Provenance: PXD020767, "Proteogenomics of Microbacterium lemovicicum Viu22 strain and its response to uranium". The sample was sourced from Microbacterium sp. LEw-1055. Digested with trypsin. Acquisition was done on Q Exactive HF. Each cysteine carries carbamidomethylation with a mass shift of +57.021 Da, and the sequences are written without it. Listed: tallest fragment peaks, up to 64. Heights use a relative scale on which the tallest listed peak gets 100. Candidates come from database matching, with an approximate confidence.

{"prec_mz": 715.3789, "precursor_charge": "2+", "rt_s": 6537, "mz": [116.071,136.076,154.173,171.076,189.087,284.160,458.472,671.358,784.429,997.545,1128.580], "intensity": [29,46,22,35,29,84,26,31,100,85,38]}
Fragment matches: {"671.358": "y5", "784.429": "y6", "997.545": "y8", "1128.580": "y9", "189.087": "b2", "171.076": "b2-H2O", "284.160": "b3-H2O", "136.076": "Imm-Y"}
Best match: STLMNVLYGLYR (fairly high)
Formula: C65H104N16O18S; Precursor mass error: -0.2 ppm; Intensity explained: 85%; Backbone bonds with an ion: 5 of 11; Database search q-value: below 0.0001